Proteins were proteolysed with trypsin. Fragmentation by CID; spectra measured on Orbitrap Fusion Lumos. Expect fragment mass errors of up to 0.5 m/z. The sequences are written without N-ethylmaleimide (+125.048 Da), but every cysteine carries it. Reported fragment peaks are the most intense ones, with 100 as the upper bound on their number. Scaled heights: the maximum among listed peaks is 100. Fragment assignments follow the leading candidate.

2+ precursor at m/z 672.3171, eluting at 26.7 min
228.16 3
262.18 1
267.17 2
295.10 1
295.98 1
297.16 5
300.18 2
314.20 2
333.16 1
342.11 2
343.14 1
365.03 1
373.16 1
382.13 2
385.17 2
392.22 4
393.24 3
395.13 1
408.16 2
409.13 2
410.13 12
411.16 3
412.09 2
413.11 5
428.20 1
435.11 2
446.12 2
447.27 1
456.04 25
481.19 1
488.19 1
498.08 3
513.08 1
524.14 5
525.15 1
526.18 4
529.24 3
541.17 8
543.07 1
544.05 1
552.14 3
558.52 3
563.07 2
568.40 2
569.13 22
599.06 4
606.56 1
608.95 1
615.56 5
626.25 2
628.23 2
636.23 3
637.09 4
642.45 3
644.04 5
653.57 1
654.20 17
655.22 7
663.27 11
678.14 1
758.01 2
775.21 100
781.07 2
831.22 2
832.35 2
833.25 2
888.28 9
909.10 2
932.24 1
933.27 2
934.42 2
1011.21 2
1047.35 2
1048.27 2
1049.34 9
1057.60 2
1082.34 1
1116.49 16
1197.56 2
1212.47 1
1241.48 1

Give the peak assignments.
563.07: y5
775.21: y7 +PD
888.28: y8 +I
1116.49: y9 +C
615.56: y10 2+ +N
228.16: b2 +IN
456.04: b3 +C
569.13: b4 +I
552.14: b4-NH3
541.17: a4
663.27: parent-H2O 2+

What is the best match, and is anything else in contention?
INCIPDQSSNK
Confidence: 0.99

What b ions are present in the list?
b2, b3 and b4.